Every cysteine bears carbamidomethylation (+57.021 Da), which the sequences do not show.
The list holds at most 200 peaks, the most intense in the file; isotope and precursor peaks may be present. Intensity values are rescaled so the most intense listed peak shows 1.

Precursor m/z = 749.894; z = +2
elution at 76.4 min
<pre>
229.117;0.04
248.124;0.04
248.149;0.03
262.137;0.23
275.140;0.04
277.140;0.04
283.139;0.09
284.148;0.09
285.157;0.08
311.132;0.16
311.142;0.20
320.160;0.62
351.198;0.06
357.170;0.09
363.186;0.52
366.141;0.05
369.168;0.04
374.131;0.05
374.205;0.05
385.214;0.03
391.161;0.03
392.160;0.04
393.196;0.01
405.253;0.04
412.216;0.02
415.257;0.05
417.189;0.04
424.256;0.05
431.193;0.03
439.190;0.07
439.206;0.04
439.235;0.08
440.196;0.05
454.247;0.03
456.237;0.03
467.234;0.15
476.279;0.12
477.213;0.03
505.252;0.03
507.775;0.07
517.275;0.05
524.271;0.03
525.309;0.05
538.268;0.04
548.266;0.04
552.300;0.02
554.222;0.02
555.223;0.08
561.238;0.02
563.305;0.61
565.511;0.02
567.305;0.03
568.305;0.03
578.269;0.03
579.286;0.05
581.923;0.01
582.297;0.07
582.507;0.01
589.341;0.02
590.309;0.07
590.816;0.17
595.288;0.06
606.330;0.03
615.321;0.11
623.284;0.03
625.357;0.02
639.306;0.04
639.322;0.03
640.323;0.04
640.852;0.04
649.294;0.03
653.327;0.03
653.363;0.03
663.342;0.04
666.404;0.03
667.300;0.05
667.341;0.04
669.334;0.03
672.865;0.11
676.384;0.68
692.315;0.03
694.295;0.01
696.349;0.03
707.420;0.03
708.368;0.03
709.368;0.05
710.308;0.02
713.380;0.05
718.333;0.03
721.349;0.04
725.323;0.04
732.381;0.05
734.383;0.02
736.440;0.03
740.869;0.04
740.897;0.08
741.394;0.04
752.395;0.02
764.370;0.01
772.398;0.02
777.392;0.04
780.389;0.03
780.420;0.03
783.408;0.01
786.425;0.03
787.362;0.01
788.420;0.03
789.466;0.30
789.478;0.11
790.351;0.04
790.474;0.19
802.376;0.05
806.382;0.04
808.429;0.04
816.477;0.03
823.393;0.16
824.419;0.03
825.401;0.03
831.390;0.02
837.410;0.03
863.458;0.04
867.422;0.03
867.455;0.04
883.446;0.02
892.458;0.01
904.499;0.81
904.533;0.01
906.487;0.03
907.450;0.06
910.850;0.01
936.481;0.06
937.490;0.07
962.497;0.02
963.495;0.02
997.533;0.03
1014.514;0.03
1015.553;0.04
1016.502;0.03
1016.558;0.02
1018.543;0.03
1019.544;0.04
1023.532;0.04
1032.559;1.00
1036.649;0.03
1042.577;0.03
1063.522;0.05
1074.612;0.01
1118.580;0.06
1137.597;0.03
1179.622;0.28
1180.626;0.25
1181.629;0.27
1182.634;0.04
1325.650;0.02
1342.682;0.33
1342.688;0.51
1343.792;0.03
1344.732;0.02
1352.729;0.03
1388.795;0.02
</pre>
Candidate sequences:
1. GVYFQDLISITDK	99%
PTMs: none | Chemical formula: C69H107N15O22 | Calculated monoisotopic mass: 1497.7715 Da | Backbone bonds with an ion: 10 of 12 | Precursor neutral mass: 1497.773 Da | Termini: one end was not made by the enzyme
Explained peaks: 1032.559 [y9], 904.499 [y8], 676.384 [y6], 320.160 [b3], 563.305 [y5], 363.186 [y3], 1342.688 [y11], 789.466 [y7], 1179.622 [y10], 1181.629 [y10+2i], 1180.626 [y10+i], 262.137 [y2], 790.474 [y7+i], 823.393 [b7], 467.234 [b4], 476.279 [y4], 740.897 [p-18^2], 439.235 [a4], 507.775 [y9-18^2], 590.309 [y10^2], 937.490 [b8+i], 1118.580 [b10-18], 595.288 [b5], 936.481 [b8], 415.257 [int ISIT], 1182.634 [y10+3i], 229.117 [int DL], 663.342 [y11-17^2], 538.268 [int VYFQ], 1023.532 [b9], 741.394 [p-18^2+i], 806.382 [b7-17], 692.315 [b6-18], 578.269 [b5-17], 391.161 [int FQD], 710.308 [b6], 554.222 [int YFQD], 1325.650 [y11-17]

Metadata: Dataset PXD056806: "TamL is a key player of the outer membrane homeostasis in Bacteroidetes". Derived from Flavobacterium johnsoniae. Sample details: medium: CYE medium. Enzyme used for proteolysis: trypsin. Spectra from timsTOF Pro.